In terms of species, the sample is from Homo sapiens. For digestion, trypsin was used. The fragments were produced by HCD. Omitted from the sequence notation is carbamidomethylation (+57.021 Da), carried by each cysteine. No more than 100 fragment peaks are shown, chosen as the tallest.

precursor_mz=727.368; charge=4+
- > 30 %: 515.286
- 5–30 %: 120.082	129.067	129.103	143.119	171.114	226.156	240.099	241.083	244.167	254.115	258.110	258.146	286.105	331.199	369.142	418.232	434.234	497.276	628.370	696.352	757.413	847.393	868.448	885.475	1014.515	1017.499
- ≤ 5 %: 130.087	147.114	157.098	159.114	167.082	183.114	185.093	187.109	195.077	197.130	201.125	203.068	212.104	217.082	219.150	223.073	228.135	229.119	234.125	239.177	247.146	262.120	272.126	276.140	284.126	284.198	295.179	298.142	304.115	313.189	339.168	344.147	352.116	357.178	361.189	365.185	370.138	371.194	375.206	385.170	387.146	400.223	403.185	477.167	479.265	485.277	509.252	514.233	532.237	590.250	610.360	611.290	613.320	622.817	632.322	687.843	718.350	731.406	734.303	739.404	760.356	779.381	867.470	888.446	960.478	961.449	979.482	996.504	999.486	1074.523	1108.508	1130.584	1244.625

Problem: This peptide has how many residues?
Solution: Number of residues: 26.

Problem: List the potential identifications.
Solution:
- GIIDDVM[+15.9949]KELNFVTDSVEQELPSSPK: almost certain, 99%

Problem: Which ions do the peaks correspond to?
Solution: imm(F) 120.082 | y1-18 129.103 | y1-17 130.087 | a2 143.119 | y1 147.114 | y3-18(2+) 157.098 | int. SV-28 159.114 | int. PS-18 167.082 | b2 171.114 | int. VT-18 183.114 | int. PS 185.093 | int. SV 187.109 | int. VT 201.125 | int. DS 203.068 | int. TD 217.082 | int. FV-28 219.150 | y2-18 226.156 | int. LN 228.135 | int. ID 229.119 | int. NF-28 234.125 | int. EQ-18 240.099 | y2 244.167 | int. FV 247.146 | int. PSS-18 254.115 | int. EQ 258.110 | y5(2+) 258.146 | int. NF 262.120 | int. PSS 272.126 | int. M[+15.9949]K 276.140 | b3 284.198 | int. TDS-18 286.105 | int. TDS 304.115 | y3-18 313.189 | y3 331.199 | int. ELN-18 339.168 | int. IDD 344.147 | int. ELN 357.178 | int. NFV 361.189 | int. QEL 371.194 | int. VM[+15.9949]K 375.206 | y4-18 400.223 | int. VTDS 403.185 | y4 418.232 | y8-18(2+) 434.234 | int. DDVM[+15.9949] 477.167 | int. KELN 485.277 | y5-18 497.276 | b9(2+) 509.252 | y5 515.286 | y6-18 610.360 | b6 613.320 | b11(2+) 622.817 | y6 628.370 | b12-17(2+) 687.843 | b12(2+) 696.352 | y7-18 739.404 | y7 757.413 | b7 760.356 | y8-18 867.470 | y8-17 868.448 | y8 885.475 | y9-18 996.504 | b9-18 999.486 | y9 1014.515 | b9 1017.499 | b10 1130.584 | b11 1244.625